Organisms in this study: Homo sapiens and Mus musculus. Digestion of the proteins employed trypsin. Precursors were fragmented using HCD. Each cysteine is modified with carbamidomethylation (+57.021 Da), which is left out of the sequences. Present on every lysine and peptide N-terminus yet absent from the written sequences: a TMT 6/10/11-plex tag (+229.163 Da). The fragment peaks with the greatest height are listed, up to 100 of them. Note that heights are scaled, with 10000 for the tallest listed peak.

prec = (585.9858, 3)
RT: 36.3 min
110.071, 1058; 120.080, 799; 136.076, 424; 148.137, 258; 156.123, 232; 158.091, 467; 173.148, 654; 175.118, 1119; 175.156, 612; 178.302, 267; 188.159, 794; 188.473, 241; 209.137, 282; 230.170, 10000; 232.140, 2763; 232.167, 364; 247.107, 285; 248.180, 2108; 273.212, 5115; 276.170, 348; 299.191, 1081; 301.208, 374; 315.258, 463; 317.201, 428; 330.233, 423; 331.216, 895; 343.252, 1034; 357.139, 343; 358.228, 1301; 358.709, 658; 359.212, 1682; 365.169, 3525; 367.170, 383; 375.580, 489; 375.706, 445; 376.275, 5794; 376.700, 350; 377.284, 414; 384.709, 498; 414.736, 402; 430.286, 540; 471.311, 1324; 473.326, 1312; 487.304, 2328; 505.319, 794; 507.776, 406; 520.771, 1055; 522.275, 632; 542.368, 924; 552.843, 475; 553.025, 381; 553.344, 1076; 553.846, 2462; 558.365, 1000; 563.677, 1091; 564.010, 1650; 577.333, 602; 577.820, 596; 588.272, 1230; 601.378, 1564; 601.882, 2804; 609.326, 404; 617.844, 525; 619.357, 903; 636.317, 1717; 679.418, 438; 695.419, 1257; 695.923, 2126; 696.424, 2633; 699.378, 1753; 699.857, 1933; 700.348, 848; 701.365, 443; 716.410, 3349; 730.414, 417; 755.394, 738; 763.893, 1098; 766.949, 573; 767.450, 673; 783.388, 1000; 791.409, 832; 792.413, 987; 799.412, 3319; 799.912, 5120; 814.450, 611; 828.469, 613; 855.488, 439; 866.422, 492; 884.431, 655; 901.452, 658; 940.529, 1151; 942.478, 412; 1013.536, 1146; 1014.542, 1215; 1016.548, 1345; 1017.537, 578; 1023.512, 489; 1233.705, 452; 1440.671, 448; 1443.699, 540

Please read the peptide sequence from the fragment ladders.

With a charge of 3+, the precursor at m/z 585.9858 amounts to 1754.936 Da as a neutral molecule.

The y ions, taken from the C-terminus, build up from water plus a proton (19.018):
y1 376.275: +357.257 = K(+229.16)
y2 505.319: +129.044 = E
y3 619.357: +114.038 = N
y4 716.410: +97.053 = P
MH+ minus the last y ion: 1039.53 = a gap, left open

With a proton (1.007) as the starting point, the b ladder from the N-terminus reads:
b1 359.212: +358.205 = E with the terminal +229.16
b2 522.275: +163.063 = Y
b3 636.317: +114.042 = N
b4 783.388: +147.071 = F
b5 884.431: +101.043 = T

b 884.431 plus y 716.410 differs from the neutral mass plus two protons by 156.11 = R

EYNFTRPNEK is the matched peptide, and its calculated mass is 1754.936 Da.

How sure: high
Explained peaks:
ion	m/z
y(1)	376.28
y(2)	505.32
y(3)	619.36
y(4)	716.41
y(4)++	358.71
y(8)++	617.84
y(9)++	699.38
b(1)	359.21
b(2)	522.28
b(3)	636.32
b(4)	783.39
b(5)	884.43
b(6)++	520.77
y(2)-H2O	487.30
y(5)-NH3	855.49
y(8)-NH3++	609.33
b(5)-H2O	866.42
b(6)-NH3	1023.51
a(1)	331.22
a(4)	755.39
imm F	120.08
imm Y	136.08
cleaved tag	230.17